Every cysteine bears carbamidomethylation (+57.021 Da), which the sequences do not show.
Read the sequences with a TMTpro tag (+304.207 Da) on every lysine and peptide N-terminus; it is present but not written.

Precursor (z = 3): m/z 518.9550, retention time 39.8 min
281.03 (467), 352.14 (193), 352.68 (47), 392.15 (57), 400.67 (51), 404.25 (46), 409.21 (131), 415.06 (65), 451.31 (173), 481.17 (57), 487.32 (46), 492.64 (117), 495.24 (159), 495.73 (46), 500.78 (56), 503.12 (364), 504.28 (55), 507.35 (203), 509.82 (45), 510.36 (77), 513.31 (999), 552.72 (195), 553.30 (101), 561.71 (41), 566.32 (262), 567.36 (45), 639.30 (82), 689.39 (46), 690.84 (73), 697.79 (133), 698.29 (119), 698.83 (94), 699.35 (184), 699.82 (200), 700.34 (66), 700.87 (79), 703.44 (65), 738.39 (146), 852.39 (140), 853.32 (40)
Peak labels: y3²⁺ at 352.14 | y4²⁺ at 409.21 | y1 at 451.31 | y6²⁺ at 487.32 | b7²⁺ at 495.24 | precursor-H2O³⁺ at 513.31 | b8²⁺ at 552.72 | y2 at 566.32 | y2 iso1 at 567.36 | b4 at 639.30 | y3 at 703.44 | b5 at 738.39 | b6 at 852.39 | b6 iso1 at 853.32
Peptide: GGYGVNHDK
Match confidence: high, 99%
Molecular formula: C56[13C]14H109N15[15N]4O20
Calculated monoisotopic mass: 1553.8447 Da
Matched intensity: 48%
Cleavages seen: 6 of 8
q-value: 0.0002
Protein's organism: Streptomyces formicae
Measured neutral mass: 1553.843 Da
Order taken from the database: G1-Y3

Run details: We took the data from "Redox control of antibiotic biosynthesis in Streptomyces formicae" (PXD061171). Origin (species): Streptomyces formicae. Biomass from SFM agar (5 days, cellophane) lysed in SDS, chloroform/methanol precipitation, trypsin digestion in SDC, TMT16plex labelling, pooled, high-pH reversed-phase fractionation, LC-MS/MS on Orbitrap Eclipse. Conditions of this sample: material: whole-cell biomass; medium: SFM agar; time: 5 days growth. Proteins were subjected to digestion with trypsin. Instrument: Orbitrap Eclipse (fragmentation by CID). Fragments were measured at unit resolution, so match them within 0.5 m/z.